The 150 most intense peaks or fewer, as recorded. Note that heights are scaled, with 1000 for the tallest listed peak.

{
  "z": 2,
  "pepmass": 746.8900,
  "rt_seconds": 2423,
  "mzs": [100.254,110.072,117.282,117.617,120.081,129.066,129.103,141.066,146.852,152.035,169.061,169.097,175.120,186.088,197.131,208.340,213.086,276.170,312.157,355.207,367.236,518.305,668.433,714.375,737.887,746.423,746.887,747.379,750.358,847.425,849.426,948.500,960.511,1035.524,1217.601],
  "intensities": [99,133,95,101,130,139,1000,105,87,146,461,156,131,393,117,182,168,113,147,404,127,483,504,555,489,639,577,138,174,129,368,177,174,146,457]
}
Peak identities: 175.120 [y1], 847.425 [y8], 960.511 [y9], 276.170 [b2], 1217.601 [b12], 737.887 [precursor-H2O++], 746.887 [precursor++], 120.081 [imm F]
Rank 1: FKAADLNGDLTATR
Est. probability: 90%
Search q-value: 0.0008
Neutral mass: 1491.765 Da
Order taken from the database: F1-K2, A3-D5, N7-A12
Likely interfering peptide: GQGTLSVVTMYHAK (2+), giving 186.088 [b2], 355.207 [y3], 750.358 [y6], 849.426 [y7], 948.500 [y8], 1035.524 [y9]

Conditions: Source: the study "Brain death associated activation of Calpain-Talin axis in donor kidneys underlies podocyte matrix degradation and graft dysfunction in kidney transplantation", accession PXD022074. Derived from Homo sapiens. Sample conditions: run type: fraction series; material: kidney cortex biopsy, pooled; fraction: gel slice 15. Protein cleavage by trypsin. Recorded on Q Exactive HF.